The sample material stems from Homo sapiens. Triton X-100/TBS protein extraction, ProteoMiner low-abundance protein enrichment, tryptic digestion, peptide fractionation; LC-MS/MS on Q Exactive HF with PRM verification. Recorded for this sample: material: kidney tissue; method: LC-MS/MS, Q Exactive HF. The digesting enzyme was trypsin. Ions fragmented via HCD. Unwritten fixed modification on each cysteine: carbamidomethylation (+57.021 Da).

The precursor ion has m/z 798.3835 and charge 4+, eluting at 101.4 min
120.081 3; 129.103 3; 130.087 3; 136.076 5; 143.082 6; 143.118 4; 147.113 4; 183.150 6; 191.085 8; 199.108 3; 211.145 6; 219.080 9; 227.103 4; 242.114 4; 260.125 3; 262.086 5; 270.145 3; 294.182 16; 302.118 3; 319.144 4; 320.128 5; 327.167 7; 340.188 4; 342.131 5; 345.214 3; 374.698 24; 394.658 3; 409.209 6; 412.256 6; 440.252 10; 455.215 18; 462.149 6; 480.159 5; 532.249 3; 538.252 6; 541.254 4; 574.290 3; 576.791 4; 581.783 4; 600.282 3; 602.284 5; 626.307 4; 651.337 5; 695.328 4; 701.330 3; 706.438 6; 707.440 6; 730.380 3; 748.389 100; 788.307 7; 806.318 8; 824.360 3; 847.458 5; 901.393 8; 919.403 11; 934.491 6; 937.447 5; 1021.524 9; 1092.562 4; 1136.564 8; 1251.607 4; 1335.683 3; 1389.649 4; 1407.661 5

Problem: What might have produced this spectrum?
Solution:
#1 SMTCPATGIPEDMLTHIGSVASSVPLEDFK, 0.99

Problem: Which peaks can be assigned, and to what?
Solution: 147.113 y1, 294.182 y2, 409.209 y3, 538.252 y4, 651.337 y5, 748.389 y6, 374.698 y6^2, 847.458 y7, 934.491 y8, 1021.524 y9, 1092.562 y10, 1335.683 y13, 1136.564 y21^2, 219.080 b2, 320.128 b3, 480.159 b4, 806.318 b8, 919.403 b9, 129.103 y1-H2O, 130.087 y1-NH3, 730.380 y6-H2O, 302.118 b3-H2O, 462.149 b4-H2O, 788.307 b8-H2O, 901.393 b9-H2O, 191.085 a2, 183.150 internal IP-CO, 199.108 internal PE-CO, 211.145 internal IP, 227.103 internal PE, 262.086 internal TC, 270.145 internal PAT, 327.167 internal PATG, 340.188 internal IPE, 342.131 internal PED, 440.252 internal PATGI, 455.215 internal IPED, 602.284 internal PLEDF, 120.081 imm. F

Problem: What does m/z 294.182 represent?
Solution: You are looking at y2 at m/z 294.182, which corresponds to the last 2 residues (FK), charge 1+.

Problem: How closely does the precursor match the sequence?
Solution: The m/z should be 798.3831 in theory, so the error is +0.5 ppm.

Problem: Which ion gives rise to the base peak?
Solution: m/z 748.389 represents y6, namely the last 6 residues (PLEDFK), charge 1+.